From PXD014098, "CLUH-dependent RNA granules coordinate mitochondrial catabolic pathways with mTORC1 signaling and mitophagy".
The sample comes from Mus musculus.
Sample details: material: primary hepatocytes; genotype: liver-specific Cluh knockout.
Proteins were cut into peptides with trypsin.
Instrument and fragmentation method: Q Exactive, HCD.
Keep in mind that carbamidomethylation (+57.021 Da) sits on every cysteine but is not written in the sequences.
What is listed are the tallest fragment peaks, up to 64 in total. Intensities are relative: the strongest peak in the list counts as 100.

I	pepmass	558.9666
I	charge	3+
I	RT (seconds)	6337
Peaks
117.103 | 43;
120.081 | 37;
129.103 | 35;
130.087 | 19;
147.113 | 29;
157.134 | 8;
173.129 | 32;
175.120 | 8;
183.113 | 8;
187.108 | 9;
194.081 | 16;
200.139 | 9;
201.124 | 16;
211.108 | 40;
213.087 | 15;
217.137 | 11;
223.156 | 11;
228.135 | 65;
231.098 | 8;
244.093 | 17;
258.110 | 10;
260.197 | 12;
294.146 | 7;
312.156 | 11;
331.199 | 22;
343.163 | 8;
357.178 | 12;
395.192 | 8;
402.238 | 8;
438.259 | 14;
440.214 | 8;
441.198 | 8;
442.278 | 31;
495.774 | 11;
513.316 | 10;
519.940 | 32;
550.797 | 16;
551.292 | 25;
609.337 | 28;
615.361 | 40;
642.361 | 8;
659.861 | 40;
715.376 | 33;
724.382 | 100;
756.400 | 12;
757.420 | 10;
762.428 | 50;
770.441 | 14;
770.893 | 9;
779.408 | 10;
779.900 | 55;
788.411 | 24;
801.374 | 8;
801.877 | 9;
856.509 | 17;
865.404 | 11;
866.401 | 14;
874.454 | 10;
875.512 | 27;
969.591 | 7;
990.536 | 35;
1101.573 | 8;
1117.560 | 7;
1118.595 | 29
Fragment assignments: 147.11 y(1) +K, 331.20 y(3) +PS, 402.24 y(4) +A, 615.36 y(6) +GR, 762.43 y(7) +F, 875.51 y(8) +L, 438.26 y(8)^2, 990.54 y(9) +D, 495.77 y(9)^2, 1118.60 y(10) +Q, 609.34 y(11)^2 +V, 659.86 y(12)^2 +T, 724.38 y(13)^2 +Q[Deamidated], 788.41 y(14)^2 +Q, 228.14 b(2) +VQ, 357.18 b(3) +Q[Deamidated], 1117.56 b(10), 129.10 y(1)-18, 130.09 y(1)-17, 1101.57 y(10)-17, 550.80 y(10)-18^2, 551.29 y(10)-17^2, 715.38 y(13)-18^2, 779.41 y(14)-18^2, 779.90 y(14)-17^2, 211.11 b(2)-17, 440.21 b(4)-18, 441.20 b(4)-17, 200.14 a(2), 173.13 int TV-28, 183.11 int TV-18, 201.12 int TV, 213.09 int Q[Deamidated]T-18, 231.10 int Q[Deamidated]T, 244.09 int QD, 258.11 int QQ[Deamidated], 343.16 int VQD, 120.08 Imm-F
ID: VQQ[Deamidated]TVQDLFGRAPSK
Reliability: firm
Molecular formula: C73H119N21O24
Theoretical neutral mass: 1673.8737 Da
Mass error: +2.6 ppm
Share of listed intensity explained: 74%
Bond coverage: 13 of 14
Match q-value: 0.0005
From protein: Stress-70 protein, mitochondrial (Hspa9, P38647)
Position in protein: 395-409
Taxon: Mus musculus